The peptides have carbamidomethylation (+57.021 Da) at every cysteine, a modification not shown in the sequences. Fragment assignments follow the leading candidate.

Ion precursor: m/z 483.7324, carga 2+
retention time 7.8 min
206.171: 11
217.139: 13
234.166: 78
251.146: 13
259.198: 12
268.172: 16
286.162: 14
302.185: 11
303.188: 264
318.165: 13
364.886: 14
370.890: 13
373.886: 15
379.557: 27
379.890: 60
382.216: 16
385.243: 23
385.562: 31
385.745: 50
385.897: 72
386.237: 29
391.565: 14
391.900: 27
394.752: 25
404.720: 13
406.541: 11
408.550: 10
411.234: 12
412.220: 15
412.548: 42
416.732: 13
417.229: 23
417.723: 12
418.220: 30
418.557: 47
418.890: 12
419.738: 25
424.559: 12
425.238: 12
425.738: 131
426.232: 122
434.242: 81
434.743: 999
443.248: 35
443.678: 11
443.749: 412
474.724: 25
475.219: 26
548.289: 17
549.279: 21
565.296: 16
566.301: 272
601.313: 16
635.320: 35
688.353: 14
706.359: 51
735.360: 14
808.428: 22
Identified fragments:
434.74,p-H3PO4++
566.30,y(5)
303.19,b(3)-H3PO4
234.17,b(2)
706.36,y(7)-H3PO4
635.32,y(6)-H3PO4
475.22,p-NH3++
474.72,p-H2O++
549.28,y(5)-NH3
548.29,y(5)-H2O
382.22,y(3)
268.17,y(2)
601.31,b(6)-H3PO4
688.35,b(7)-H3PO4
217.14,b(2)-NH3
251.15,y(2)-NH3
318.17,y(6)-H3PO4++
206.17,a(2)
Possible peptides:
1. R[+6.0201]AS[+79.9663]PSNSR[+6.0201] [high, 99%]
Precursor mass error: +2.0 ppm | Matched intensity: 55% | Cleavages seen: 4 of 7 | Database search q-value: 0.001 | Protein: Nuclear receptor coactivator 6 (NCOA6, Q14686) | Taxon: Homo sapiens | Measured neutral mass: 965.450 Da

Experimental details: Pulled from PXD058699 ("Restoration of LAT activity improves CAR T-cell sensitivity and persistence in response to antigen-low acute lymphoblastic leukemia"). organism=Homo sapiens. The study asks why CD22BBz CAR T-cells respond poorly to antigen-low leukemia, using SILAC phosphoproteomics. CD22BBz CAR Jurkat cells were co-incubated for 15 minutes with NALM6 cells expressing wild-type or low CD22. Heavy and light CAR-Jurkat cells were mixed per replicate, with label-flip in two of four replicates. The sample: strain: Jurkat (CD22BBz CAR clone) co-incubated with NALM6; material: cells; time: 15 min co-incubation; extract: phosphopeptides (TiO2 and Fe-NTA enrichment); fraction: high pH fraction 11. Protease: trypsin. The instrument was Q Exactive HF-X, and the fragmentation method was HCD.